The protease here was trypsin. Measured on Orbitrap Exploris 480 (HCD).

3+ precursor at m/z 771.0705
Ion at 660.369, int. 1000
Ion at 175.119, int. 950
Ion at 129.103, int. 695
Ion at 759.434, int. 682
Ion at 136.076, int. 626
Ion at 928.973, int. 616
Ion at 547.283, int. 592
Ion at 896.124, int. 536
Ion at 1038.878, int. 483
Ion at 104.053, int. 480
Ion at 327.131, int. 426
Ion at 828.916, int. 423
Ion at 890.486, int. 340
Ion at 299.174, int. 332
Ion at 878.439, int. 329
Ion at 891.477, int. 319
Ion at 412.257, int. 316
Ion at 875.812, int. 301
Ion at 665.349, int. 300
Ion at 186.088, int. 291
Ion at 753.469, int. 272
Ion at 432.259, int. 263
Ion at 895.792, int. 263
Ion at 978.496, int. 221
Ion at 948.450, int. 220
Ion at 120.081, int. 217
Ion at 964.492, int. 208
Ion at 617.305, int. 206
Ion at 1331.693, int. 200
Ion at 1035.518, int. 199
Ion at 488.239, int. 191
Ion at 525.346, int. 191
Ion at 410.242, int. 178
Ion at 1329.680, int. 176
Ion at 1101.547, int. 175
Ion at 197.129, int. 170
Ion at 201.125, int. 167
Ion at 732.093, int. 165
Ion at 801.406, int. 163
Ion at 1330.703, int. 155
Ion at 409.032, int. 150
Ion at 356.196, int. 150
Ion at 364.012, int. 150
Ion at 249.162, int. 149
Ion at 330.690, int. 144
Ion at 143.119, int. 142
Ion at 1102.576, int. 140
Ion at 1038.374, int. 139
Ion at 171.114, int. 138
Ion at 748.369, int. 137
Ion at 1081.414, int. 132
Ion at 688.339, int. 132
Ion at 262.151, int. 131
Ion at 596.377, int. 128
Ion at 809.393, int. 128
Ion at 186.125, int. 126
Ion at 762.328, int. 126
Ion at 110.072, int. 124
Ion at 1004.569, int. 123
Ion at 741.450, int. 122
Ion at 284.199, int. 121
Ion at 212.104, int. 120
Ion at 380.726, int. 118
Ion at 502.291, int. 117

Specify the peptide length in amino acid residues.
The peptide is 22 residues long.

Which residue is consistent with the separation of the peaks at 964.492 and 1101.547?
Delta = 137.055; match: histidine (H) (residue mass 137.059).

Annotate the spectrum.
175.12 (y1); 136.08 (Y immonium); 928.97 (y17^2+); 828.92 (y15^2+); 299.17 (int. LAGG); 878.44 (y16^2+); 665.35 (b13-H2O^2+); 186.09 (int. AGG); 978.50 (y18^2+); 964.49 (y9); 617.31 (y6); 1035.52 (y19^2+); 1329.68 (b13-H2O); 1101.55 (y10); 801.41 (y8); 356.20 (b4); 688.34 (y7); 110.07 (H immonium)

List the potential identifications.
  AGLNVTVNQLEAHYLAGGNVDR	99%

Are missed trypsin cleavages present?
No missed cleavages.

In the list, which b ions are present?
b4.